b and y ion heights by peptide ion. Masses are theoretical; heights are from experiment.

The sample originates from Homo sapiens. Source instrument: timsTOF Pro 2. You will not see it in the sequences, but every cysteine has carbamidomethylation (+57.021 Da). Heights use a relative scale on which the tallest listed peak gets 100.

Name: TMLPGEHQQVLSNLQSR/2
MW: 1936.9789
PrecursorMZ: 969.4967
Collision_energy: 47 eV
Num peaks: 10
503.294 58 y4
617.337 42 y5
629.296 53 b6
704.369 100 y6
766.355 54 b7
817.453 24 y7
894.414 48 b8
1044.580 31 y9
1121.541 54 b10
1309.697 45 y11

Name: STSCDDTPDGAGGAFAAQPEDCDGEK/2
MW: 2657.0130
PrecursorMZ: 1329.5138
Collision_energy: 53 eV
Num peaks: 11
551.177 63 b5
723.261 44 y6
767.251 58 b7
852.304 87 y7
949.357 43 y8
1219.490 48 y11
1366.558 100 y12
1494.617 7 y14
1510.575 53 b16
1581.612 62 b17
1679.697 47 y17